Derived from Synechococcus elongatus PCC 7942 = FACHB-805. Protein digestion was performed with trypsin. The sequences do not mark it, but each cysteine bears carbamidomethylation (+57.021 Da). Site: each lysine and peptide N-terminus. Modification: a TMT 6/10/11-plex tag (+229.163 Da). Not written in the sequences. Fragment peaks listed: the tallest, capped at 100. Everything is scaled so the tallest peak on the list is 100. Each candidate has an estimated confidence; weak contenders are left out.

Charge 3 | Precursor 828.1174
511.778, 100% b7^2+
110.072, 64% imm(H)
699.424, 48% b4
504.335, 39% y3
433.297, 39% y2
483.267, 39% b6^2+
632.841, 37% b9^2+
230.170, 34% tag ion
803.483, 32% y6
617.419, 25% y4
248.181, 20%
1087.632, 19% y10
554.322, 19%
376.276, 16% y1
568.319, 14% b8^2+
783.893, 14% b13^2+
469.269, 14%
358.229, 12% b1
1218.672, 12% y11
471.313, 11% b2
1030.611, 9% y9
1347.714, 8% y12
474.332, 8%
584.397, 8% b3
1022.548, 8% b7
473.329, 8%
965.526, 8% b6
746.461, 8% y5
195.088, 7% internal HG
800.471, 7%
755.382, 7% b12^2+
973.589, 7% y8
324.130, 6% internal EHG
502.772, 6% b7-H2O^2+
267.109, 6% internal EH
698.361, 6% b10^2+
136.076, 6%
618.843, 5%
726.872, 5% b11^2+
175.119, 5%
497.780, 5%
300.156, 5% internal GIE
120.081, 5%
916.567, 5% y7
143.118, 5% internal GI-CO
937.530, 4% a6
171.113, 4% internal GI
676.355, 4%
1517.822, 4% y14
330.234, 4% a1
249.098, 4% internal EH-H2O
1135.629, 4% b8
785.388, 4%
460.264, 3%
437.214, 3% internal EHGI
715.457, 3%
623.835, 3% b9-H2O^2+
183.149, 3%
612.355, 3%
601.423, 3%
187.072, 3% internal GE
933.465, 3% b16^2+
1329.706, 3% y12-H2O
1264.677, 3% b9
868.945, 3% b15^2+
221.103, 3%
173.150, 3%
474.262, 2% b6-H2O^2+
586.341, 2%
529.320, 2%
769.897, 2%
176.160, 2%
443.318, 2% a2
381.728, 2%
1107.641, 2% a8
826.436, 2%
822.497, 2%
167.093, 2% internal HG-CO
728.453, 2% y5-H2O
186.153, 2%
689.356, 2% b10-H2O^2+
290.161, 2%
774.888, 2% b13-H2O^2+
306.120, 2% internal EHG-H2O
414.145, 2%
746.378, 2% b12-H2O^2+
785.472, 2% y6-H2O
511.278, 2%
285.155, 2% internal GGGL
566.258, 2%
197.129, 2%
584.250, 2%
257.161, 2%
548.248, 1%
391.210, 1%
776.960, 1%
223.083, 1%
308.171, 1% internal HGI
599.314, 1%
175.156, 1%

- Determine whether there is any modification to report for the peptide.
  No modifications to list.

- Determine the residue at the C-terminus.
  It is lysine (K).

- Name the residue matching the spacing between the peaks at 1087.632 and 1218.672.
  It works out to 131.040, which fits methionine (M) (residue mass 131.040).

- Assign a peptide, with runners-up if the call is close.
  QLLDEHGIEMGGGLGELAGK, 99%

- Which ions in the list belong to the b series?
  b1, b2, b3, b4, b6, b7, b8, b9, b10, b11, b12, b13, b15 and b16.

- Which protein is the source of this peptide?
  Alanine-glyoxylate aminotransferase (Synpcc7942_2160, Q31L79), residues 335 to 354; it is shared, with other genes numbering 1.

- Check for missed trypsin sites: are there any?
  Zero missed sites.

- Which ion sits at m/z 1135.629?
  That peak, m/z 1135.629, is b8: the first 8 residues (QLLDEHGI), charge 1+.